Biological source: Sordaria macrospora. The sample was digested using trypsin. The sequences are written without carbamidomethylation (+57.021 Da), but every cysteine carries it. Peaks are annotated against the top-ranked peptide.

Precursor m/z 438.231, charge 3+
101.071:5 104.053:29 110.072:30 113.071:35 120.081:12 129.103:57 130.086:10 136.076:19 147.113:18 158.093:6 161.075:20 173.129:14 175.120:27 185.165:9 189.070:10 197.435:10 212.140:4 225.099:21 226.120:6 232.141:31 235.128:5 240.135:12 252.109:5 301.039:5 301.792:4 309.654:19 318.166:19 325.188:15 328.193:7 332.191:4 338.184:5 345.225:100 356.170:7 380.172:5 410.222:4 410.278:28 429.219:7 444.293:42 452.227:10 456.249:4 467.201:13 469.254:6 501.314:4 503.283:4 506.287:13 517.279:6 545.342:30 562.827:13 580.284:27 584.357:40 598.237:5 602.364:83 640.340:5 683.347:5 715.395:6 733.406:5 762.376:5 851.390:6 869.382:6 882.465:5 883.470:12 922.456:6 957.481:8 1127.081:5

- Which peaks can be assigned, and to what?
  175.120 → y(1) +R
232.141 → y(2) +G
345.225 → y(3) +I
444.293 → y(4) +V
545.342 → y(5) +T
602.364 → y(6) +G
733.406 → y(7) +M
338.184 → b(3) +ISH
452.227 → b(4) +N
580.284 → b(5) +Q
356.170 → b(6)^2 +M
158.093 → y(1)-NH3
328.193 → y(3)-NH3
584.357 → y(6)-H2O
715.395 → y(7)-H2O
957.481 → y(9)-H2O
851.390 → b(8)-H2O
173.129 → a(2)
161.075 → internal-MG-CO
189.070 → internal-MG
225.099 → internal-SH
252.109 → internal-HN
467.201 → internal-SHNQ
101.071 → immonium Q
104.053 → immonium M
110.072 → immonium H

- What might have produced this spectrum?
  ISHNQMGTVIGR
Estimated probability: 99%
Not ruled out: none

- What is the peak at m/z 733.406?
  The annotation at m/z 733.406 is y(7), which stands for the last 7 residues (MGTVIGR), charge 1+.

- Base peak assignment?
  The peak at m/z 345.225 is assigned to y(3), which represents the last 3 residues (IGR), charge 1+.

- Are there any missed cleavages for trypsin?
  No missed cleavages.